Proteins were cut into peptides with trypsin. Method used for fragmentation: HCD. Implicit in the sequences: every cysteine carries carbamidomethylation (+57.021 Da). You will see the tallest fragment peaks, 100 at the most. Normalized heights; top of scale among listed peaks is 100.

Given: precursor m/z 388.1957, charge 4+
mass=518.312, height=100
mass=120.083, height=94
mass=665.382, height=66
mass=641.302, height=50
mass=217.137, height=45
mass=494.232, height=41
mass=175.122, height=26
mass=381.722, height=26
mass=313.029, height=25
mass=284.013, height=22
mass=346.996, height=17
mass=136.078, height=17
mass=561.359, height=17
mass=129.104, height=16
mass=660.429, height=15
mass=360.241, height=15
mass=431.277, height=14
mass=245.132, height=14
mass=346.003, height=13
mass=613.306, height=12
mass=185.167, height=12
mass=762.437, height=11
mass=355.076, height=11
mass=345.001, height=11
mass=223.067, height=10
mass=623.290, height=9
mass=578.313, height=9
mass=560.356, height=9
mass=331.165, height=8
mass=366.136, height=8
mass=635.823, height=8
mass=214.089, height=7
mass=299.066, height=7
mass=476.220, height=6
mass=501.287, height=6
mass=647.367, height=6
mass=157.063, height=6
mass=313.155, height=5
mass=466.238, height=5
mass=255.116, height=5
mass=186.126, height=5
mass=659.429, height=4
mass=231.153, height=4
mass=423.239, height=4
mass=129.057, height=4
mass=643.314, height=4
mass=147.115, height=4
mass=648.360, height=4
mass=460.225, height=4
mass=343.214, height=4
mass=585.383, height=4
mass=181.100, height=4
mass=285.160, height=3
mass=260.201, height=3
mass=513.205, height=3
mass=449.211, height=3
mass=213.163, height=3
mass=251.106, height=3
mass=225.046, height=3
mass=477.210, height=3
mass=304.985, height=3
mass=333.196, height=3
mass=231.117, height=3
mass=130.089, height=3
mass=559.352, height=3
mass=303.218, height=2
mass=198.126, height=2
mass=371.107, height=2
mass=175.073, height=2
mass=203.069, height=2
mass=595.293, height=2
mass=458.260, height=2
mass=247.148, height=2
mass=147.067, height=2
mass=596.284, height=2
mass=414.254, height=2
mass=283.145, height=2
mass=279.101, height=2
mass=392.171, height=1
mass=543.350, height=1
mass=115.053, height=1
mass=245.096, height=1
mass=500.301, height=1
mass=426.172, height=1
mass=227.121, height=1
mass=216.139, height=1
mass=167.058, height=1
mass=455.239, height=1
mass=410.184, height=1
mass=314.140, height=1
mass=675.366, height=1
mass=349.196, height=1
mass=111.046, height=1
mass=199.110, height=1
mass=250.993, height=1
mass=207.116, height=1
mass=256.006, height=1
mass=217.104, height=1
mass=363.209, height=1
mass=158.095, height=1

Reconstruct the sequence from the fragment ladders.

The precursor, m/z 388.1957 with charge state 4+, has neutral mass 1548.754 Da.

y ions in order from the C-terminus, measured from water plus a proton (19.018):
y1 175.122: +156.104 = R
y2 303.218: +128.096 = K
y3 360.241: +57.023 = G
y4 431.277: +71.036 = A
y5 518.312: +87.035 = S
y6 665.382: +147.070 = F
y7 762.437: +97.055 = P
The gap from the last y ion to the whole peptide (MH+) is 787.32, which corresponds to a gap that this step does not resolve

b series, reading in from the N-terminus, initial value a proton (1.007):
b2 216.139: +215.132 = possibly K + S
b3 331.165: +115.026 = D
b4 494.232: +163.067 = Y
b5 641.302: +147.070 = F

b 641.302 plus y 762.437 differs from the neutral mass plus two protons by 147.03 = M(+15.99)

Putting the steps together: [215.132]DYFM(+15.99)PFSAGKR. This is not a full sequence.

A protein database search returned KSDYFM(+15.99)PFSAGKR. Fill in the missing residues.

The gap of 215.132 is KS, calculated 215.127.
Total: 1548.739 Da calculated, 1548.754 Da from the precursor.

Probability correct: 0.99
Peaks accounted for: 175.12 is y1; 303.22 is y2; 360.24 is y3; 431.28 is y4; 518.31 is y5; 665.38 is y6; 333.20 is y6^2; 762.44 is y7; 381.72 is y7^2; 455.24 is y8^2; 216.14 is b2; 331.17 is b3; 494.23 is b4; 641.30 is b5; 158.10 is y1-17; 343.21 is y3-17; 414.25 is y4-17; 500.30 is y5-18; 501.29 is y5-17; 647.37 is y6-18; 648.36 is y6-17; 423.24 is y8-64^2; 198.13 is b2-18; 199.11 is b2-17; 313.16 is b3-18; 314.14 is b3-17; 476.22 is b4-18; 623.29 is b5-18; 466.24 is a4; 613.31 is a5; 175.07 is internal SD-28; 186.13 is internal GK; 203.07 is internal SD; 217.14 is internal PF-28; 245.13 is internal PF; 251.11 is internal DY-28; 279.10 is internal DY; 366.14 is internal SDY; 392.17 is internal FM(+15.99)P; 426.17 is internal DYF; 460.23 is internal PFSAG; 513.21 is internal SDYF; 120.08 is imm. F; 136.08 is imm. Y